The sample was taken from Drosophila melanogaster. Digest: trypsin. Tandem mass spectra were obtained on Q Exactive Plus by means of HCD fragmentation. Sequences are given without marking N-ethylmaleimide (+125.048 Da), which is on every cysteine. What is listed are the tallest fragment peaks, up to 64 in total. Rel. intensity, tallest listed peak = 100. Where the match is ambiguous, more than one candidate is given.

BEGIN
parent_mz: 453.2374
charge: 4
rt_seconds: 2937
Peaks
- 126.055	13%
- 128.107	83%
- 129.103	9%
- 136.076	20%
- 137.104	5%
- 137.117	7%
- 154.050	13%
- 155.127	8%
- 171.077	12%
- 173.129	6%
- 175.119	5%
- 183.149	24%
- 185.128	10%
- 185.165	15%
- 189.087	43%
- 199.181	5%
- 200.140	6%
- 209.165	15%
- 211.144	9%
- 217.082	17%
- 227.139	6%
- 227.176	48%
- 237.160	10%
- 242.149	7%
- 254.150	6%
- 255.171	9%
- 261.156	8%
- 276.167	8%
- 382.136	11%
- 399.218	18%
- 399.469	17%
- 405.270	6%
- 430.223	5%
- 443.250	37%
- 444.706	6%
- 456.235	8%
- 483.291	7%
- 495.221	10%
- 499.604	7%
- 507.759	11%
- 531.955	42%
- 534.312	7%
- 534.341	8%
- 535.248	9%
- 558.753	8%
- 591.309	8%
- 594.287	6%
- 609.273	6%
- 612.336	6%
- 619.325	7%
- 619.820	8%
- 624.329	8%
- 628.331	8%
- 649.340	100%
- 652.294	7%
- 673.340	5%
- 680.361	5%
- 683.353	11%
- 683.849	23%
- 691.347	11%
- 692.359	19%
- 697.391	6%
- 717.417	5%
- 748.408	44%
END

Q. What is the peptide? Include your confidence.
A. SEPLQQLHQHENAIR[+10.0083]
Est. probability: 0.99

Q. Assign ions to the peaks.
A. y1 (185.128) | a2 (189.087) | b2 (217.082) | y4(2+) (242.149) | y13(4+) (399.218) | y13(4+) isotope (399.469) | y7-H2O(2+) (430.223) | y4 (483.291) | y12(3+) (499.604) | y8(2+) (507.759) | y13(3+) (531.955) | y5 (612.336) | y10-H2O(2+) (619.325) | y10-NH3(2+) (619.820) | y10(2+) (628.331) | y11-H2O(2+) (683.353) | y11-NH3(2+) (683.849) | y11(2+) (692.359)